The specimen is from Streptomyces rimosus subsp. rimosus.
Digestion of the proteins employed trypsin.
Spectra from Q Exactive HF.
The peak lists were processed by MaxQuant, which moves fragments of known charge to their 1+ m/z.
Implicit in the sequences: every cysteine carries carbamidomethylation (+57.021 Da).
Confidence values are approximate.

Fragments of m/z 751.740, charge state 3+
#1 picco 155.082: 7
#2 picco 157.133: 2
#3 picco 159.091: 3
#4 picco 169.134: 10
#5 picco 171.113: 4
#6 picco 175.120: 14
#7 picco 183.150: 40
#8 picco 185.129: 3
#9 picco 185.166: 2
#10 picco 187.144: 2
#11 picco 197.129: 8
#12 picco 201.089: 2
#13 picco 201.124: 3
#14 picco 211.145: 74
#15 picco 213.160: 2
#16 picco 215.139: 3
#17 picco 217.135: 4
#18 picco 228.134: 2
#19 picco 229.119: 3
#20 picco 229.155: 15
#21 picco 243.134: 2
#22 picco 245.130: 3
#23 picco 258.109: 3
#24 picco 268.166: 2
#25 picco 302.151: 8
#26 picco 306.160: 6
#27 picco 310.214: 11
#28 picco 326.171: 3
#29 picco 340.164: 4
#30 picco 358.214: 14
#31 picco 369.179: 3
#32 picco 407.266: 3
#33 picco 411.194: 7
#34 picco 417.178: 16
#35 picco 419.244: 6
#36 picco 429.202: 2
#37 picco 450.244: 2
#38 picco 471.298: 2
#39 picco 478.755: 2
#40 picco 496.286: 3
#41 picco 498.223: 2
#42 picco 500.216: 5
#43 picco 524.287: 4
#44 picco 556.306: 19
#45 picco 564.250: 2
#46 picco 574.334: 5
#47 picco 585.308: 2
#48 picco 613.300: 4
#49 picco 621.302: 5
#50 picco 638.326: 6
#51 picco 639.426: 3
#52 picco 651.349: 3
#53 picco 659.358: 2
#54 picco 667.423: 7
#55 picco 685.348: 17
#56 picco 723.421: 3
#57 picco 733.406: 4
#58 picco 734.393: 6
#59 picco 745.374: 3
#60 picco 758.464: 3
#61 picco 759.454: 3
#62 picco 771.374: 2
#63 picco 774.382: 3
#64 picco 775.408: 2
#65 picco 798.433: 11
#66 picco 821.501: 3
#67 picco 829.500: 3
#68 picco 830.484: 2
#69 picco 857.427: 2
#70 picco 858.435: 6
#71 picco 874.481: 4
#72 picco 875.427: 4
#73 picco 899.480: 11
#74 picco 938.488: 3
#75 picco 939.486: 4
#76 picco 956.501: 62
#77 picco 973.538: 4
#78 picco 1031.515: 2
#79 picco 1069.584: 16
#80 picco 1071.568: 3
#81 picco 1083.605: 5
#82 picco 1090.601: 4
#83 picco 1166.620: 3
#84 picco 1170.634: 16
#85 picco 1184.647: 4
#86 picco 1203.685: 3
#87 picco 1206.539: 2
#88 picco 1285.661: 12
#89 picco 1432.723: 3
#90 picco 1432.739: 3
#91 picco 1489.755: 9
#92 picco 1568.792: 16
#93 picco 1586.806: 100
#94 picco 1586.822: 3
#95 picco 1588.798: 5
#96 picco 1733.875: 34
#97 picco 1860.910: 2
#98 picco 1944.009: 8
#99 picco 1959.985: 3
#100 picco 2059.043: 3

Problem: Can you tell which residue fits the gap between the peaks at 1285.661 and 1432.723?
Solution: Between the peaks lies a gap of 147.062, matching phenylalanine (F), for which the residue mass is 147.068.

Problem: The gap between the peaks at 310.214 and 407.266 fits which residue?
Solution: With a residue mass of 97.053, proline (P) matches the gap of 97.052.

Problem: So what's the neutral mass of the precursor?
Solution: In daltons, 2252.198, from (m/z − 1.00728) × 3.

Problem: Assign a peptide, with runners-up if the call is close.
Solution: LPVPLFPGFDTLGTLEHIMR
Probability: 0.99

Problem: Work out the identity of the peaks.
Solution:
175.120,y1 +R
306.160,y2 +M
419.244,y3 +I
556.306,y4 +H
685.348,y5 +E
798.433,y6 +L
899.480,y7 +T
450.244,y7++
956.501,y8 +G
478.755,y8++
1069.584,y9 +L
1170.634,y10 +T
1285.661,y11 +D
1432.723,y12 +F
1489.755,y13 +G
745.374,y13++
1586.806,y14 +P
1733.875,y15 +F
1944.009,y17 +PL
211.145,b2 +LP
310.214,b3 +V
407.266,b4 +P
667.423,b6 +LF
821.501,b8 +PG
1184.647,b11 +FDT
938.488,y8-H2O
1568.792,y14-H2O
858.435,y15-H2O++
1166.620,b11-H2O
183.150,a2
639.426,a6
155.082,int. PG
169.134,int. PV-CO
171.113,int. LG
187.144,int. TL-CO
197.129,int. PV
215.139,int. TL
217.135,int. FP-CO
243.134,int. LE
245.130,int. FP
302.151,int. FPG
358.214,int. PLF
417.178,int. PGFD
659.358,int. PLFPGF
939.486,y8-H2O iso1

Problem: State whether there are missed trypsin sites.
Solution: No site was missed.

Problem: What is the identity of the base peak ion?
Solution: That peak, m/z 1586.806, is y14: the last 14 residues (PGFDTLGTLEHIMR), charge 1+.

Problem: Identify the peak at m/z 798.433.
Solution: Peak m/z 798.433 -> y6: the last 6 residues (LEHIMR), charge 1+.

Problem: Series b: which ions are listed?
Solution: b2, b3, b4, b6, b8 and b11.